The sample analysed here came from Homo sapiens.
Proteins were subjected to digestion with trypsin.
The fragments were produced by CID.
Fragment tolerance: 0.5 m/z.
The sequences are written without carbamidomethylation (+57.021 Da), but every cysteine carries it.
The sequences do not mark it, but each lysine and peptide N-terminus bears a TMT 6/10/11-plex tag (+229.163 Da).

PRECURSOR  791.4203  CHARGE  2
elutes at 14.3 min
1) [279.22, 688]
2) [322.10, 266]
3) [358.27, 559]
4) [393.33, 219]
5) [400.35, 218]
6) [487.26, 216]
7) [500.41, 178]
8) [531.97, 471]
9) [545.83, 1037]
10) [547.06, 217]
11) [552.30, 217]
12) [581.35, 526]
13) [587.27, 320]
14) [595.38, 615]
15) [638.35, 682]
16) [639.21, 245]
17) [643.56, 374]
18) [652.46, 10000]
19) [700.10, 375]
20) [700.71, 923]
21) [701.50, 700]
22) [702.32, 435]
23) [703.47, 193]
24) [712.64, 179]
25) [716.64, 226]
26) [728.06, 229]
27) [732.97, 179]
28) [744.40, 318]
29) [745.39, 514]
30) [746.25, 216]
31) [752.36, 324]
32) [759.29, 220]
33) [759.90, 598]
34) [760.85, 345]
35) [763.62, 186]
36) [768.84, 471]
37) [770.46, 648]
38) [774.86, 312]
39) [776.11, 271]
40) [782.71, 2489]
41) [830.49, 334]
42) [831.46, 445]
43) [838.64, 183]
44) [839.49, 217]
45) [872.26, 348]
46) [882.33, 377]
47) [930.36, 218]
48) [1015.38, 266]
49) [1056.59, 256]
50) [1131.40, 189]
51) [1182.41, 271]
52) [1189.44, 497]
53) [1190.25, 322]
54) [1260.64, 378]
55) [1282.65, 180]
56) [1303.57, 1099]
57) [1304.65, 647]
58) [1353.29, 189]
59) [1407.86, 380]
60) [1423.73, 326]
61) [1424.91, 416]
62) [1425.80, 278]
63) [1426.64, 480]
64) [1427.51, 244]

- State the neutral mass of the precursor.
  1580.826 Da, from (m/z − 1.00728) × 2.

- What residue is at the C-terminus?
  Y (tyrosine).

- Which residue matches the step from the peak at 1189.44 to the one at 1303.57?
  Peak-to-peak difference 114.13; matches asparagine (N), residue mass 114.04.

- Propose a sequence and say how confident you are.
  KDEVCVNPY [firm, 99%]

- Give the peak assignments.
  279.22 [y2] | 587.27 [b1] | 831.46 [b3] | 930.36 [b4] | 545.83 [b5++] | 1189.44 [b6] | 1303.57 [b7] | 700.71 [b8++] | 652.46 [y5 or b7++] | 1190.25 [b6 13C] | 1304.65 [b7 13C]

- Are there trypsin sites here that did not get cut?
  1 left uncut: after K1.

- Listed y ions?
  y2.